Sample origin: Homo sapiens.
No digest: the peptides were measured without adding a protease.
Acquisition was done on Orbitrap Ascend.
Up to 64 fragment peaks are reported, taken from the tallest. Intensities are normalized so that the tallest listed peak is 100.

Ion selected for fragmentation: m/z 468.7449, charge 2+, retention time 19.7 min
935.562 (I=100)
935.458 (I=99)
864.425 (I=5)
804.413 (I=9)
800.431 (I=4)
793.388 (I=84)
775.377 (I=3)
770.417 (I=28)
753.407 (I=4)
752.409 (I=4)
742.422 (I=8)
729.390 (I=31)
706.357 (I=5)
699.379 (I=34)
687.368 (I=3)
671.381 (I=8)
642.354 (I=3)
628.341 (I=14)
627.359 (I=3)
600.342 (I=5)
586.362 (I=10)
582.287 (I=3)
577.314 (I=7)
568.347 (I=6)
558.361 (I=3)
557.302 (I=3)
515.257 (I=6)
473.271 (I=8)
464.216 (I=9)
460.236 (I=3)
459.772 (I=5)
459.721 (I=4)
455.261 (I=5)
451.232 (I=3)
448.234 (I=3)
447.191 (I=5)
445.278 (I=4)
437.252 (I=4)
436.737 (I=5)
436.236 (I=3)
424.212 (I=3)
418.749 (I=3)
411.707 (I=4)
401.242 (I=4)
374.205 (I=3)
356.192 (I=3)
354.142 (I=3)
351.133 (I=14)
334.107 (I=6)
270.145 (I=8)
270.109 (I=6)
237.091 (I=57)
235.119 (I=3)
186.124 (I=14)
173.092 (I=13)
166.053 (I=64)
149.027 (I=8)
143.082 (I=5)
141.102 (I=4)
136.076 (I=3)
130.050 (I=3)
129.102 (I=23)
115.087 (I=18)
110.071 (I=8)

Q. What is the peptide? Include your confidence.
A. GKSTVINAM[Oxidation] (prob. 0.99)

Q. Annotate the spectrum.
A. {"166.053": "y1", "237.091": "y2", "351.133": "y3", "464.216": "y4", "186.124": "b2", "374.205": "b4", "473.271": "b5", "586.362": "b6", "173.092": "y2-CH4SO", "334.107": "y3-NH3", "447.191": "y4-NH3", "687.368": "y7-CH4SO", "356.192": "b4-H2O", "455.261": "b5-H2O", "568.347": "b6-H2O", "445.278": "a5", "558.361": "a6", "460.236": "parent-NH3++", "401.242": "internal STVI"}
Another precursor seems to contribute: AASERLAAM[Oxidation], charge 2, m/z 468.23; its peaks: b2 143.082, b5 515.257, y5 577.314, b6 628.341, b7 699.379, y6 706.357, b8 770.417, y7 793.388, y8 864.425